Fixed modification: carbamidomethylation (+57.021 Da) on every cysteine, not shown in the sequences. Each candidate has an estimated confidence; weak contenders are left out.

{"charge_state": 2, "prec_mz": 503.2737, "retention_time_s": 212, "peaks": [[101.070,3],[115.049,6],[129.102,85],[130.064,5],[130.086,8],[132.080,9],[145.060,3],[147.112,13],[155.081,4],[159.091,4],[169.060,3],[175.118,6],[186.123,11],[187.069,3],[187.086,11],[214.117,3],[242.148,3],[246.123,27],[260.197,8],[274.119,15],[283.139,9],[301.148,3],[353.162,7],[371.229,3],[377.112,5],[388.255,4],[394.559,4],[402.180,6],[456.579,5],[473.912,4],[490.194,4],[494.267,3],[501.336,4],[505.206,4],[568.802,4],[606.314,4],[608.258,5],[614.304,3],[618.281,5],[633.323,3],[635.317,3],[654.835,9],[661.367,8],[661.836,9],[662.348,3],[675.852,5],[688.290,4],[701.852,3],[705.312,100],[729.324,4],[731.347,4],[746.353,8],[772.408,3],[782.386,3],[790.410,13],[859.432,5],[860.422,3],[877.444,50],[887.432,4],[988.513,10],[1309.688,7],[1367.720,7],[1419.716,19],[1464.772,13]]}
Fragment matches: y1 +K (147.112); y2 +L (260.197); y3 +Q (388.255); y4 +L (501.336); y5 +C (661.367); y6 +E (790.410); y7 +S (877.444); b4 (505.206); b6 +LQ (746.353); b7 +L (859.432); y1-H2O (129.102); y1-NH3 (130.086); y3-NH3 (371.229); y6-H2O (772.408); y7-NH3 (860.422); b6-NH3 (729.324); precursor-H2O++ (494.267); int(SEC) (377.112); int(CLQ) (402.180); int(SECL) (490.194); immonium Q (101.070)
What it could be: {"KSECLQLK": "99%"}
Precursor error: +0.4 ppm
Explained intensity: 39%
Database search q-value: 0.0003
Residues whose order the peaks leave open: none

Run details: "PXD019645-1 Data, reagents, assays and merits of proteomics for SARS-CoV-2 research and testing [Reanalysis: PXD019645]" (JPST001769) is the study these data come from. For digestion, trypsin was used. Measured on Orbitrap Fusion Lumos.